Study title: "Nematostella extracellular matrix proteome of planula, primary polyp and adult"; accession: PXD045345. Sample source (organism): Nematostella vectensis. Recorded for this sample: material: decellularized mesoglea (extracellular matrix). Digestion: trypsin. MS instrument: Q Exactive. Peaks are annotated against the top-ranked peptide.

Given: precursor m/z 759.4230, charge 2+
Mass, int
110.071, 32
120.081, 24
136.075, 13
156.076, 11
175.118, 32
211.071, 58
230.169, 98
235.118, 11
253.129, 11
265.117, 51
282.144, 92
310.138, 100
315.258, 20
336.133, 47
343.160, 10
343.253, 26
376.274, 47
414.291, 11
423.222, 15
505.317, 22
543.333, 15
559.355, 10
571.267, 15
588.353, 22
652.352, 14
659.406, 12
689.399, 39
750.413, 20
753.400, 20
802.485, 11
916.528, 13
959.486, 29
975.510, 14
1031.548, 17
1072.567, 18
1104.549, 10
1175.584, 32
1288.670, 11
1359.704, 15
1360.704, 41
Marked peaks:
ion	m/z
cleaved tag	230.169
y11	1175.584
y1	175.118
b7	959.486
b1	343.253
a1	315.258
precursor-H2O²⁺	750.413
b8	1072.567
b3	543.333
y9	975.510
b2	414.291
y5	559.355
y10	1104.549
Hits:
- (+229.16)-LAEAESEILASR, secure
Precursor error: +1.0 ppm
Bonds covered: 6 of 11
Source protein: Mirror-image polydactyly gene 1 protein (NEMVEDRAFT_v1g240218, A7RRP4)
Precursor neutral mass: 1516.831 Da